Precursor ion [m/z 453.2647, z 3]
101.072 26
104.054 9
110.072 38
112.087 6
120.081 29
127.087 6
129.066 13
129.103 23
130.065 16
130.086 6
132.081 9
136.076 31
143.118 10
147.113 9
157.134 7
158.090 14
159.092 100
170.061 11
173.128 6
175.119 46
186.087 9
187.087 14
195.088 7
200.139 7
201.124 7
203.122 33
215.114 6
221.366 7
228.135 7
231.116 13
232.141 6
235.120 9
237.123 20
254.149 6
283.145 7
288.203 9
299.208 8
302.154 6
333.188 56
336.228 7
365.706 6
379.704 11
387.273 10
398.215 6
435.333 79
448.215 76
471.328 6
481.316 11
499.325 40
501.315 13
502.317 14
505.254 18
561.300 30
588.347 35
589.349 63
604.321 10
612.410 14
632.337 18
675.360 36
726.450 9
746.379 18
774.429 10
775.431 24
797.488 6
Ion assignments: 175.119 = y1+ +R | 232.141 = y2+ +G | 333.188 = y3+ +T | 448.215 = y4+ +D | 561.300 = y5+ +I | 632.337 = y6+ +A | 746.379 = y7+ +N | 200.139 = b2+ +KA | 299.208 = b3+ +V | 499.325 = b5+ +SL | 612.410 = b6+ +I | 726.450 = b7+ +N | 797.488 = b8+ +A | 158.090 = y1-NH3+ | 215.114 = y2-NH3+ | 481.316 = b5-H2O+ | 471.328 = a5+ | 112.087 = imm R-NH3
Possible sequences:
* KAVSLINAIDTGR (99%)
Modifications: none; Chemical formula: C58H104N18O19; Precursor mass error: -0.2 ppm; Bonds covered: 10 of 12; Species: Homo sapiens; Neutral mass: 1356.772 Da

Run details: Biological source: Homo sapiens. Sample details: material: liver tissue; method: LC-MS/MS, Q Exactive HF. The digestion used trypsin. Peptide fragmentation: HCD.